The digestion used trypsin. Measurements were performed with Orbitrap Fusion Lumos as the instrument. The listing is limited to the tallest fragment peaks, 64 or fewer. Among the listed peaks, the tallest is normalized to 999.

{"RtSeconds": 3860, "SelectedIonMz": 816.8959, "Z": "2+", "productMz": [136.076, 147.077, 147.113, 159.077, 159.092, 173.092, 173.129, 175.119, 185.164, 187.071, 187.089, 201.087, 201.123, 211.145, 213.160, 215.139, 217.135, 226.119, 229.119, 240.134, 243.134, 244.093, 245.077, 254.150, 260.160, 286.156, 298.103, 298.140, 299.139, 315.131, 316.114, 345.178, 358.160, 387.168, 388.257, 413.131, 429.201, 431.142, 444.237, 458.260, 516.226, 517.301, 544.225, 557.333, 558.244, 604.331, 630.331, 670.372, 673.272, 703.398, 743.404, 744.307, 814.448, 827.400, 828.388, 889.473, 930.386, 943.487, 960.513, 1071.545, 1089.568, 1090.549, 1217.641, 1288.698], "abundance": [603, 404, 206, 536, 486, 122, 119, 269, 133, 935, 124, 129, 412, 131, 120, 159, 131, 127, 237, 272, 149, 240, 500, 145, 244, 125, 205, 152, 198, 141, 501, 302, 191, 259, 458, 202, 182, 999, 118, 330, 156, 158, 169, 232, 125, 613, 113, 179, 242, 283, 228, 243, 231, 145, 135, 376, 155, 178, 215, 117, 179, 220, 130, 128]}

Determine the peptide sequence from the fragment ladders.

The neutral mass calculated from the precursor m/z 816.8959 and charge 2+ is 1631.777 Da.

y ions in order from the C-terminus, measured from water plus a proton (19.018):
y1 147.077: +128.059 = Q
y2 260.160: +113.083 = L/I
y3 388.257: +128.097 = K
y4 517.301: +129.044 = E
y5 604.331: +87.030 = S
y6 703.398: +99.067 = V
y7 889.473: +186.075 = W
y8 960.513: +71.040 = A
y9 1089.568: +129.055 = E
Beyond the last y ion, up to the whole peptide (MH+): 543.22 = residues left unassigned

Here is the b series, read from the N-terminus and starting from a proton (1.007):
b ion 187.071: +186.064 = a mass that would fit W, or A + D, or E + G
b ion 316.114: +129.043 = E
b ion 431.142: +115.028 = D
b ion 544.225: +113.083 = L/I
b ion 673.272: +129.047 = E
b ion 744.307: +71.035 = A
b ion 930.386: +186.079 = W

What the steps support is <186.064>EDLEAWVSEKLQ; they leave the rest open. Mass does not tell L from I, so L stands for either.

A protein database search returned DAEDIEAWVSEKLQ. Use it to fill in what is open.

- DA: calculated 186.064, observed 186.064
Its calculated mass is 1631.768 Da, and the precursor gives 1631.777.

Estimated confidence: very high
Interpreted peaks: y1 = 147.077; a2 = 159.077; immonium W = 159.092; internal-AE-CO = 173.092; b2 = 187.071; internal-AE = 201.087; internal-DI-CO = 201.123; internal-DI = 229.119; y2-NH3 = 243.134; internal-ED = 245.077; y2 = 260.160; internal-WV = 286.156; b3-H2O = 298.103; b3 = 316.114; internal-SEK = 345.178; internal-EDI = 358.160; internal-EAW = 387.168; y3 = 388.257; b4-H2O = 413.131; internal-AEDI = 429.201; b4 = 431.142; internal-SEKL = 458.260; y4 = 517.301; b5 = 544.225; y5 = 604.331; b6 = 673.272; y6 = 703.398; b7 = 744.307; y7 = 889.473; b8 = 930.386; y8-NH3 = 943.487; y8 = 960.513; y9-H2O = 1071.545; y9 = 1089.568